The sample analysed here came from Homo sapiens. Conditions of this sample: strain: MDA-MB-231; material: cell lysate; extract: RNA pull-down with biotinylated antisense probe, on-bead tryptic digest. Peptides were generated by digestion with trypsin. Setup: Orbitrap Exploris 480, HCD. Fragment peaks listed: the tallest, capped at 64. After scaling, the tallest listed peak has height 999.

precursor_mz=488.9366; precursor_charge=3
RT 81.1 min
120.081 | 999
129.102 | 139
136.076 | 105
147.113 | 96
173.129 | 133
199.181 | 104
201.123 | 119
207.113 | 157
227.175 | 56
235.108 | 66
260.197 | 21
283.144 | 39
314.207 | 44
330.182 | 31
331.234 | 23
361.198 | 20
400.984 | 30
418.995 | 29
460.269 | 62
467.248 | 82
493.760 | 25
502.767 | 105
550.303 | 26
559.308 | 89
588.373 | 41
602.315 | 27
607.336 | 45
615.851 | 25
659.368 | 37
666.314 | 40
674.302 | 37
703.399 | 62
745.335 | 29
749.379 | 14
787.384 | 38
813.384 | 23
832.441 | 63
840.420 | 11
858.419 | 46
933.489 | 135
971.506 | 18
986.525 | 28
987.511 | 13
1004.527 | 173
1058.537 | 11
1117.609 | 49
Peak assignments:
120.081 F immonium
1004.527 y(9)
207.113 a(2)
129.102 y(1)-H2O
933.489 y(8)
173.129 int. SL-CO
201.123 int. SL
502.767 y(9)²⁺
199.181 int. LL-CO
147.113 y(1)
559.308 y(10)²⁺
467.248 y(8)²⁺
235.108 b(2)
832.441 y(7)
703.399 y(6)
227.175 int. LL
1117.609 y(10)
607.336 y(11)-NH3²⁺
314.207 y(3)-NH3
588.373 y(5)
659.368 y(12)²⁺
330.182 b(3)-H2O
550.303 y(10)-H2O²⁺
493.760 y(9)-H2O²⁺
615.851 y(11)²⁺
331.234 y(3)
260.197 y(2)
987.511 b(9)-H2O
Best candidate: FSLLATEDKEALK 99%
Mods: none | Chemical formula: C66H109N15O22 | Intensity explained: 83% | Protein match: Poly [ADP-ribose] polymerase 1 (PARP1, P09874) | Neutral mass: 1463.788 Da | Residues whose order the peaks leave open: K9-E10